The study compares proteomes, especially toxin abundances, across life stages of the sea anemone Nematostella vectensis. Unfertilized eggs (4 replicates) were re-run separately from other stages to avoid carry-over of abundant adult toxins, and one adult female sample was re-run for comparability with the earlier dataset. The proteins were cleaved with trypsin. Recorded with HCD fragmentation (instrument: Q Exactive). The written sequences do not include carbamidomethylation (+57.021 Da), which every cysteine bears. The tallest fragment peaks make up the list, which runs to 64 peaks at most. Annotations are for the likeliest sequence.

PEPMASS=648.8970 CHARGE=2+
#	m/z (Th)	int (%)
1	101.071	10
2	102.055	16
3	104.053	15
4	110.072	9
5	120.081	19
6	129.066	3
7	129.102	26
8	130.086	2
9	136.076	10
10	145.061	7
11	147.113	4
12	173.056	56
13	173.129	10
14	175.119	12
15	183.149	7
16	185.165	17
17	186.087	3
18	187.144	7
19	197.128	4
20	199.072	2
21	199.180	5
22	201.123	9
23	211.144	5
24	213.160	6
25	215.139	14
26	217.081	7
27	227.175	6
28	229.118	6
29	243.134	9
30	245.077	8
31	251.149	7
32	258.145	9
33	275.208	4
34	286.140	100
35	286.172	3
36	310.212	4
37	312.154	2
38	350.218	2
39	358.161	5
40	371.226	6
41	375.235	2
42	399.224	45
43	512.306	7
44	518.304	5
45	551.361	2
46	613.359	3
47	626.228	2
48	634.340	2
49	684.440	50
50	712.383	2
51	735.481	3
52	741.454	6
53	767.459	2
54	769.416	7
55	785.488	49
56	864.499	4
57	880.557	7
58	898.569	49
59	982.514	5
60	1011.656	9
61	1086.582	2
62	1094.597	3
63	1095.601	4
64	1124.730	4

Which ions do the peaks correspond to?
- 175.12: y1 +R
- 375.24: y3 +IS
- 684.44: y6 +PLV
- 785.49: y7 +T
- 898.57: y8 +L
- 1011.66: y9 +L
- 1124.73: y10 +L
- 173.06: b1 +(carb)-E
- 286.14: b2 +L
- 399.22: b3 +L
- 512.31: b4 +L
- 613.36: b5 +T
- 880.56: y8-H2O
- 145.06: a1
- 258.15: a2
- 371.23: a3
- 173.13: IS-CO internal
- 183.15: PL-CO internal
- 185.17: LV-CO internal
- 187.14: LT-CO internal
- 197.13: LT-H2O internal
- 199.18: LL-CO internal
- 201.12: IS internal
- 211.14: PL internal
- 213.16: LV internal
- 215.14: LT internal
- 227.18: LL internal
- 310.21: PLV internal
- 102.06: immonium E

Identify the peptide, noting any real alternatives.
(carb)-ELLLTPLVISR, probability 0.90